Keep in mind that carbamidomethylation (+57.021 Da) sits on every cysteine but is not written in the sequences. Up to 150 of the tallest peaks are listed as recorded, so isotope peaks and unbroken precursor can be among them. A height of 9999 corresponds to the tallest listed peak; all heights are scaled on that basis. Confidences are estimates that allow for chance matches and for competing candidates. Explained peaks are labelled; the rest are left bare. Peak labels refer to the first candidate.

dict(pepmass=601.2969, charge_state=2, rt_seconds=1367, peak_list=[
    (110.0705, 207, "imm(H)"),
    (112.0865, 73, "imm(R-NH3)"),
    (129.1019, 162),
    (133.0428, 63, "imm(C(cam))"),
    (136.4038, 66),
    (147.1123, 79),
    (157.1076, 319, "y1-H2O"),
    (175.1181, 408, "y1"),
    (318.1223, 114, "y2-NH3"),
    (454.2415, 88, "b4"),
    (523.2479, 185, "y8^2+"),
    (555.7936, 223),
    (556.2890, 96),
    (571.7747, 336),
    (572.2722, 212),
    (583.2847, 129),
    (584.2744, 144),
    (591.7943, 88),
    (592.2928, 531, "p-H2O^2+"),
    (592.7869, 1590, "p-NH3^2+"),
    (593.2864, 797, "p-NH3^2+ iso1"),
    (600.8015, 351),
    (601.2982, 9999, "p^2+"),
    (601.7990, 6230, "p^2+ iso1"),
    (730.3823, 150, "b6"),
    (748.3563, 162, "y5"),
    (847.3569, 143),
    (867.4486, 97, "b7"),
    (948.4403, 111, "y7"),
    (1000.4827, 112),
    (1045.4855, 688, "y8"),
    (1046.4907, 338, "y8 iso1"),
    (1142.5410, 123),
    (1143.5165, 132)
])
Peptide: RPAEIYHCR
Match probability: 99%
Modified residues: only the fixed ones
Monoisotopic mass: 1200.5822 Da
Mass error: -2.5 ppm
Intensity explained: 90%
Bonds covered: 6 of 8
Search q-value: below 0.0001
Protein's organism: Homo sapiens
Residues whose order the peaks leave open: A3-E4, I5-Y6

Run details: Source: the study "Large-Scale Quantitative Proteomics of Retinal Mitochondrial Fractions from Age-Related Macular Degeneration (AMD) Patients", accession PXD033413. Derived from Homo sapiens. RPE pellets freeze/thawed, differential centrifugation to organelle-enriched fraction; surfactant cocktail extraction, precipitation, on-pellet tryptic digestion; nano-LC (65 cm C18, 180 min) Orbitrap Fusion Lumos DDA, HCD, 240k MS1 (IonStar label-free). The sample: material: retinal pigment epithelium, organelle-enriched fraction; clinical group: early AMD (Minnesota Grading System stage 2). Cleavage enzyme: trypsin. MS used: Orbitrap Fusion Lumos.